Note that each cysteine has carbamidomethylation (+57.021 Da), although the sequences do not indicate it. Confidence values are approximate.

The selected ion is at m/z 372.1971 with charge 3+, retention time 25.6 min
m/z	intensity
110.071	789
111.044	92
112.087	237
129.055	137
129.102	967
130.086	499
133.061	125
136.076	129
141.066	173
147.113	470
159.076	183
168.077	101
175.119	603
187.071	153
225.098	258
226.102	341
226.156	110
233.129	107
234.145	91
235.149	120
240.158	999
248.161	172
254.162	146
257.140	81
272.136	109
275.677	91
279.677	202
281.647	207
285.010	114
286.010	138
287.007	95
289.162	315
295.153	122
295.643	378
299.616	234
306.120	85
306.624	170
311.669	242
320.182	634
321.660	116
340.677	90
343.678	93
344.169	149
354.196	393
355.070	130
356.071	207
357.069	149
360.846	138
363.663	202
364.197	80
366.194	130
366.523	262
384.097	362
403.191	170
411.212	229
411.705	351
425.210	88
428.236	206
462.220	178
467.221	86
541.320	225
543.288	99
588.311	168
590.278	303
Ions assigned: y1 +K at 147.113, y2 +T at 248.161, y1-H2O at 129.102, y1-NH3 at 130.086, b2-H2O at 168.077, b3-NH3 at 306.120, b4-NH3 at 462.220, b5-NH3 at 590.278, b5-NH3++ at 295.643, b6-H2O++ at 343.678, b6-NH3++ at 344.169, b7-H2O++ at 425.210, a3 at 295.153, precursor-H2O+++ at 366.194, precursor-NH3+++ at 366.523, imm. H at 110.071, imm. R-NH3 at 112.087, imm. Y at 136.076
Rank 1: QGHRQPYTK
How sure: probable, 90%
Monoisotopic mass: 1113.5679 Da | Matched intensity: 35% | Neutral mass: 1113.569 Da

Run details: Digestion enzyme: trypsin. Tandem mass spectra were obtained on Orbitrap Exploris 480 by means of HCD fragmentation.